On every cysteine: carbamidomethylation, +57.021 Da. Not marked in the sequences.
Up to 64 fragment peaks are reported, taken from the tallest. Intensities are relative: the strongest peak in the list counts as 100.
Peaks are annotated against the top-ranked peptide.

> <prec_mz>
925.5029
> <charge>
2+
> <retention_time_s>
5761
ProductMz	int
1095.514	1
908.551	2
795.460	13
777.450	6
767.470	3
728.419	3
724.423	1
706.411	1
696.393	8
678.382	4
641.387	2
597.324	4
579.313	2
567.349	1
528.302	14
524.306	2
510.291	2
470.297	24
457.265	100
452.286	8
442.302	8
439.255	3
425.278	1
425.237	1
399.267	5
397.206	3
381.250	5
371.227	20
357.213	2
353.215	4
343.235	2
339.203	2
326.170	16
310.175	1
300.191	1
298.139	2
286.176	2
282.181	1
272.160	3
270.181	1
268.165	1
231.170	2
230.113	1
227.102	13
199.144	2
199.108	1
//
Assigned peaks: y2 = 310.175, b3 = 300.191, b4 = 371.227, b3-H2O = 282.181, b4-H2O = 353.215, a4 = 343.235
Putative peptide: SVIAEEVNKALSEAVYK
Chance of being right: 60%
Neutral mass: 1848.991 Da

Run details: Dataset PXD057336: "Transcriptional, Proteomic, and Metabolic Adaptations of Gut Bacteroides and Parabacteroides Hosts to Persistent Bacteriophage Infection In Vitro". Peptides were produced with trypsin as the protease. Data were collected with HCD fragmentation on Orbitrap Exploris 480.